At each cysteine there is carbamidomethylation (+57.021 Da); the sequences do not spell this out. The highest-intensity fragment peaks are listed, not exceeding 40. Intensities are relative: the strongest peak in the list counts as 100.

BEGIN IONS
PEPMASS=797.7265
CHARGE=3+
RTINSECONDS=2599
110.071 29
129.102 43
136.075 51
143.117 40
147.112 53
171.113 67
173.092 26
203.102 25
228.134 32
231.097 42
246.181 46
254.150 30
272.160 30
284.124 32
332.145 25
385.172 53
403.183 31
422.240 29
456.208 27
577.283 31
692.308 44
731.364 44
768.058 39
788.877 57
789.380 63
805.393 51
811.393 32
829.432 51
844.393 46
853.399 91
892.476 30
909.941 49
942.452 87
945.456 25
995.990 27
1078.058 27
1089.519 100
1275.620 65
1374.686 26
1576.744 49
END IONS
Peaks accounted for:
  147.112 y1 +K
  246.181 y2 +V
  577.283 y5 +SDE
  692.308 y6 +D
  805.393 y7 +I
  942.452 y8 +H
  1089.519 y9 +F
  1275.620 y11 +SV
  1374.686 y12 +V
  731.364 y13 2+ +S
  1576.744 y14 +N(+0.98)
  788.877 y14 2+
  853.399 y15 2+ +E
  909.941 y16 2+ +I
  945.456 y17 2+ +A
  995.990 y18 2+ +T
  171.113 b2 +VA
  272.160 b3 +T
  129.102 y1-H2O
  844.393 y15-H2O 2+
  254.150 b3-H2O
  143.117 a2
  173.092 internal-AT
  203.102 internal-TE-CO
  231.097 internal-TE
  332.145 internal-TET
  403.183 internal-ATET
  110.071 imm(H)
  789.380 y14 2+ isotope
Peptide: VATETAIEN(+0.98)SVSVFHIDSDEVK - 99%
Modified residues: deamidation on N9
Monoisotopic mass: 2390.1489 Da
Precursor error: +3.7 ppm
Matched intensity: 77%
From protein: Ribonuclease Y (rny, A0A2M8TSH2)
Organism: Prevotella intermedia
Observed mass: 2390.158 Da

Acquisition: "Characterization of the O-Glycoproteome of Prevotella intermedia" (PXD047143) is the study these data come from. The sample comes from Prevotella intermedia ATCC 25611 = DSM 20706. Proteins were digested with trypsin. Measurements were performed with Orbitrap Fusion Lumos as the instrument.